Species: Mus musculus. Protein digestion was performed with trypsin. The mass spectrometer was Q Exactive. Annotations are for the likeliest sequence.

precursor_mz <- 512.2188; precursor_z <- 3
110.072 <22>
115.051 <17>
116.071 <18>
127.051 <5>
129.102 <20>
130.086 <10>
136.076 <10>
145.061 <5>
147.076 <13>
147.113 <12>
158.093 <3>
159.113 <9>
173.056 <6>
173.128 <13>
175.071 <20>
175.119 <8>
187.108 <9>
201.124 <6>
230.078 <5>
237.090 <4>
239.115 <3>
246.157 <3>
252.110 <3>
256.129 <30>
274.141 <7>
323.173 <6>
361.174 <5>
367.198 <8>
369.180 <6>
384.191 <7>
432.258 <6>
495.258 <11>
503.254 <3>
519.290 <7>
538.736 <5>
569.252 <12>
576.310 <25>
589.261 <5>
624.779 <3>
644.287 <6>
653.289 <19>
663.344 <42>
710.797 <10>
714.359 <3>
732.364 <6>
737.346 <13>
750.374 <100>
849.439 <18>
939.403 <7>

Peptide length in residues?
It has 16 residues.

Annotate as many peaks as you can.
147.113 y1, 367.198 y3, 569.252 y5, 737.346 y7, 369.180 y7++, 939.403 y9, 538.736 y10++, 589.261 y11++, 624.779 y12++, 653.289 y13++, 710.797 y14++, 115.051 b2, 230.078 b3, 129.102 y1-H2O, 130.086 y1-NH3, 147.076 y2-NH3++, 644.287 y13-H2O++, 256.129 internal PAS, 110.072 imm H, 136.076 imm Y

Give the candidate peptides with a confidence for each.
GGDGATHSDPASDGYK
ID confidence: 99%

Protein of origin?
Ensconsin (Map7, O88735), residues 13 to 28.

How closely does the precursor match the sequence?
Calculation gives m/z 512.2183, hence an error of +0.9 ppm.

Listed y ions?
y1, y3, y5, y7, y9, y10, y11, y12, y13 and y14.